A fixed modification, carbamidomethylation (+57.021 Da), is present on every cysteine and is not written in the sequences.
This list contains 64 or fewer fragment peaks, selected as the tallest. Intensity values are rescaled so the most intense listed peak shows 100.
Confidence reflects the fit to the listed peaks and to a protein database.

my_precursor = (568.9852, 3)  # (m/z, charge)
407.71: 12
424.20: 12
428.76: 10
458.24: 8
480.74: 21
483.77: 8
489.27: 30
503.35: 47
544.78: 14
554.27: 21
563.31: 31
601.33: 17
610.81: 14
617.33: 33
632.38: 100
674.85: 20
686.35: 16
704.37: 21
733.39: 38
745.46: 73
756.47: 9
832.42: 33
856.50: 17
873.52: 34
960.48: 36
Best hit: KLM(ox)DISQQLETVKR (0.90)
Modifications: oxidation on M3 | Theoretical neutral mass: 1703.9240 Da | Mass error: +5.7 ppm | Matched intensity: 65% | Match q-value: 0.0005 | Stretches of unproven order: K1-I5, E10-R14
Peak assignments:
632.38: y5
745.46: y6
960.48: b8
873.52: y7
832.42: b7
617.33: b5
563.31: precursor-NH3 3+
704.37: b6
480.74: b8 2+
856.50: y7-NH3
686.35: b6-H2O
407.71: b7-H2O 2+
428.76: y7-NH3 2+

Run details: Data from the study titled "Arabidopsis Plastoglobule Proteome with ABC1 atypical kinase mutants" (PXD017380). This one is from Arabidopsis thaliana. Recorded for this sample: strain: Col-0; time: 2.5 weeks growth; medium: soil, 16 hour photoperiod. Proteolysis was carried out with trypsin. The measurements were made on Q Exactive.